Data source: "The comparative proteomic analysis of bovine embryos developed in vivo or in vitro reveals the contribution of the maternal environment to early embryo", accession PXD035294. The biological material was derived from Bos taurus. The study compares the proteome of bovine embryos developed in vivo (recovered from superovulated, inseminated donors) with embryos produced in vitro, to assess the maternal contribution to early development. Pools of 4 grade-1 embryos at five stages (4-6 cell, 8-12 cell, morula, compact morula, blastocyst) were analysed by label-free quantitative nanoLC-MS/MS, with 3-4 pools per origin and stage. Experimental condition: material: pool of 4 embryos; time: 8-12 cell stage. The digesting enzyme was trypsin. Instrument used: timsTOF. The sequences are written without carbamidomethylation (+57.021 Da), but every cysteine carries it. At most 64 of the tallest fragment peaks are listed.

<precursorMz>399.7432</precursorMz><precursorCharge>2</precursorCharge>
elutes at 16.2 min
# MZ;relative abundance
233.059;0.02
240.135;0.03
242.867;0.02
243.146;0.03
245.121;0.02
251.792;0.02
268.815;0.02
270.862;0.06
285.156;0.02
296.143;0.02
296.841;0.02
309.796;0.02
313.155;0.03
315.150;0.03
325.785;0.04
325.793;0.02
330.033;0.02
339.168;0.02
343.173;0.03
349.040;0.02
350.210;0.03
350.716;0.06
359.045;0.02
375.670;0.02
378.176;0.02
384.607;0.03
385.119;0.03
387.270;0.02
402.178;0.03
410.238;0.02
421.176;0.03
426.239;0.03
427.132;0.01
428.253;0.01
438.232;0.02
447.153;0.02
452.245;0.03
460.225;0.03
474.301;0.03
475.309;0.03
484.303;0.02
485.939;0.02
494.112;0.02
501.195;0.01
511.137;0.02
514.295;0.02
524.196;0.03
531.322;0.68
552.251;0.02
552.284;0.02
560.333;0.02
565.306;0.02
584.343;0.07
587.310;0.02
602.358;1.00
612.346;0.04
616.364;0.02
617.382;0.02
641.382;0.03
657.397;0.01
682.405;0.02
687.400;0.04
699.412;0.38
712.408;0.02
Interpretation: VPAGSLVR
Probability: 99%
Not ruled out: n/a
Elemental formula: C35H63N11O10; Monoisotopic mass: 797.4759 Da; Matched intensity: 63%; Backbone bonds with an ion: 5 of 7; Source protein: Prostaglandin F2 receptor negative regulator (PTGFRN, F1MT41); Residues: 26-33; Neutral mass: 797.472 Da; Stretches of unproven order: L6-R8
Annotation:
350.210: y7++
387.270: y3+
474.301: y4+
514.295: y5-NH3+
531.322: y5+
584.343: y6-H2O+
602.358: y6+
699.412: y7+